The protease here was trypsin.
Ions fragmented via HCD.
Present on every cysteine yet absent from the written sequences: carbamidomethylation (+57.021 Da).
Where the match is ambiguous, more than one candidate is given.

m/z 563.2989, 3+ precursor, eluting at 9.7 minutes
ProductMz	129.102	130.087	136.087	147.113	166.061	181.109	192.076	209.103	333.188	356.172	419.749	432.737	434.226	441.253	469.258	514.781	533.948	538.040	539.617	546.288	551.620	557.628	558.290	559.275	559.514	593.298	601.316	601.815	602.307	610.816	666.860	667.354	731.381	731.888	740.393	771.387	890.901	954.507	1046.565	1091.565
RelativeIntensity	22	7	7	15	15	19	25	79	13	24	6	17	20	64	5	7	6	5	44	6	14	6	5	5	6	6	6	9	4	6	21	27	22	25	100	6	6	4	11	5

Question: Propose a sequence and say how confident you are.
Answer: AHFIQHQRVHTGEK, secure

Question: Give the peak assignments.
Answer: 740.39 = y12^2+, 209.10 = b2, 539.62 = y13^3+, 731.89 = y12-NH3^2+, 356.17 = b3, 731.38 = y12-H2O^2+, 129.10 = y1-H2O, 666.86 = y11^2+, 434.23 = y4, 181.11 = a2, 147.11 = y1, 601.82 = y10-NH3^2+, 130.09 = y1-NH3, 771.39 = b13^2+, 546.29 = y9^2+, 557.63 = precursor-NH3^3+, 601.32 = y10-H2O^2+, 1091.57 = y9, 469.26 = b4, 954.51 = y8